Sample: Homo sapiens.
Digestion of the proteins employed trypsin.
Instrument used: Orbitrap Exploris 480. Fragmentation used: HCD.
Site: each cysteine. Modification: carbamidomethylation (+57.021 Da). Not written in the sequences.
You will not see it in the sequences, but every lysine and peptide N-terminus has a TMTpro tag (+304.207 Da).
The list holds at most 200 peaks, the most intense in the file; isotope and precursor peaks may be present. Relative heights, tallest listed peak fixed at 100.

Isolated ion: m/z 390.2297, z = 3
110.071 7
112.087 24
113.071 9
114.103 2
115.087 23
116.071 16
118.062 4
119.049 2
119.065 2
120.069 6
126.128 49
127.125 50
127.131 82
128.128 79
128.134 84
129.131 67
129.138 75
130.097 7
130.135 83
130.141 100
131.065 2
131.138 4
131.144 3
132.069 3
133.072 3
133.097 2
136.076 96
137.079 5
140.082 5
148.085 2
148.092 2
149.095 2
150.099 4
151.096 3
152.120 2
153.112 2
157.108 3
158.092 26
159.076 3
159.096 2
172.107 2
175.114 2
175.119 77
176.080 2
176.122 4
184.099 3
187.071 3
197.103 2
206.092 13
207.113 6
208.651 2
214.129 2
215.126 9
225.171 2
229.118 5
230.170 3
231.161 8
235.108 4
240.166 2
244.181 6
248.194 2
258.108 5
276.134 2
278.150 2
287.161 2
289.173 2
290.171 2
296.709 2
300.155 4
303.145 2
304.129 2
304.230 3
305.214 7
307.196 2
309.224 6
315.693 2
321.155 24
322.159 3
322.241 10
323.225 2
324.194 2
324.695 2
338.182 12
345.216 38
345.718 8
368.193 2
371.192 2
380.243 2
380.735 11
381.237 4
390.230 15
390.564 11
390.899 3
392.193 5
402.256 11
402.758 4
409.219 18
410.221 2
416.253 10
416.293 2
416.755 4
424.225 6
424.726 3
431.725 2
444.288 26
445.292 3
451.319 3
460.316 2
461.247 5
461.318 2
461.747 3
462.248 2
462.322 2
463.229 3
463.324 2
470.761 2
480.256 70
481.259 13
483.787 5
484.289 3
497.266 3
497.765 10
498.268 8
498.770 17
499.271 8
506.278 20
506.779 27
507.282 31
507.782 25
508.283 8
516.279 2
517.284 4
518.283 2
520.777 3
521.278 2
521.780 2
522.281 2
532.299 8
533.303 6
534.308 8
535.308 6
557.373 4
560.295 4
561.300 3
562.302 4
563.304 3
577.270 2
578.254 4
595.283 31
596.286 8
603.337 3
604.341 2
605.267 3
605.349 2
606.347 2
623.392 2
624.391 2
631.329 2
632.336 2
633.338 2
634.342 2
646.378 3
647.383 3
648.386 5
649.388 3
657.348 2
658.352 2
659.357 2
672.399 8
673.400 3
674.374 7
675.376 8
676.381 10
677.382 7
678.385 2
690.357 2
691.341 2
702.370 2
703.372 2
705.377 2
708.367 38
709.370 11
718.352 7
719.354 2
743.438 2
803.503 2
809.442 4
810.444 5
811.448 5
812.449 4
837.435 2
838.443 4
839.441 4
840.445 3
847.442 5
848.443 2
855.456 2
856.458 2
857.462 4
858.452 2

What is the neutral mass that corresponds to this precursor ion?
With 1.00728 as the proton mass, (m/z − 1.00728) × 3 = 1167.667 Da.

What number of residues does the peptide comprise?
Residues: 7.

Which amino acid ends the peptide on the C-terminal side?
Arginine (R)

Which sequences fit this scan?
RLDAAYR
Chance of being right: 99%

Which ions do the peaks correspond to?
y1 = 175.119; y2 = 338.182; y3 = 409.219; y4 = 480.256; y5 = 595.283; y6 = 708.367; b1²⁺ = 231.161; b3²⁺ = 345.216; b4²⁺ = 380.735; b5²⁺ = 416.253; y1-H2O = 157.108; y1-NH3 = 158.092; y2-NH3 = 321.155; y3-NH3 = 392.193; y4-H2O = 462.248; y4-NH3 = 463.229; y5-H2O = 577.270; y5-NH3 = 578.254; y6-H2O = 690.357; y6-NH3 = 691.341; b2-NH3 = 557.373; b3-NH3 = 672.399; b4-NH3 = 743.438; precursor³⁺ = 390.230; int. DA-CO = 159.076; int. DA = 187.071; int. AY-CO = 207.113; int. LD = 229.118; int. AY = 235.108; int. DAA = 258.108; int. LDA = 300.155; int. LDAA = 371.192; Imm-R-NH3 = 112.087; Imm-Y = 136.076; whole tag = 305.214; reporter ion = 126.128; reporter ion = 127.125; reporter ion = 127.131; reporter ion = 128.128; reporter ion = 128.134; reporter ion = 129.131; reporter ion = 129.138; reporter ion = 130.135; reporter ion = 130.141; reporter ion = 131.138; reporter ion = 131.144; Imm-Y iso1 = 137.079; y1-NH3 iso1 = 159.096; y1 iso1 = 176.122; y2-NH3 iso1 = 322.159; b3²⁺ iso1 = 345.718; b4²⁺ iso1 = 381.237; precursor³⁺ iso1 = 390.564; precursor³⁺ iso2 = 390.899; y3 iso1 = 410.221; b5²⁺ iso1 = 416.755; y4 iso1 = 481.259; y5 iso1 = 596.286; b3-NH3 iso1 = 673.400; y6 iso1 = 709.370

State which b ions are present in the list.
b1, b3, b4 and b5.